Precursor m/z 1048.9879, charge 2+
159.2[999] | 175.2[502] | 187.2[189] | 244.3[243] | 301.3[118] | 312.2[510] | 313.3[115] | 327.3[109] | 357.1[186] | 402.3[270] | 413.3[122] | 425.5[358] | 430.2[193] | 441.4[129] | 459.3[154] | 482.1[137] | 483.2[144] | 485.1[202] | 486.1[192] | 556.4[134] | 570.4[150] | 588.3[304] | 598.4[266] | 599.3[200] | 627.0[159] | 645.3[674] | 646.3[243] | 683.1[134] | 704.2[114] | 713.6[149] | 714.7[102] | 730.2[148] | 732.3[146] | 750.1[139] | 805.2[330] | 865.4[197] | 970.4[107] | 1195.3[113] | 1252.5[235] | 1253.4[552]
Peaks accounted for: y7+ (645.3), y1+ (175.2), y6+ (588.3), b2+ (244.3), y7+ isotope (646.3), b7+ (865.4), y6-H2O+ (570.4), a4+ (482.1)
Call: ENEHHAFTC(cam)RVAGGSATPR, 0.90
Modifications: carbamidomethylation on C9
Calculated mass: 2095.9606 Da
Precursor error: +0.3 ppm
Intensity explained: 26%
From protein: Transmembrane protein 25 (Tmem25, Q9DCF1)
Residues: 44-62
Organism: Mus musculus
Observed mass: 2095.961 Da

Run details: Species: Mus musculus. Conditions of this sample: material: retina; genotype: RhoP23H/WT heterozygous; health: retinitis pigmentosa model (autosomal dominant). The protease used was trypsin. The measurements used Orbitrap Fusion Lumos as the mass spectrometer and HCD for fragmentation. Fragment masses are of low resolution, good to about 0.5 m/z.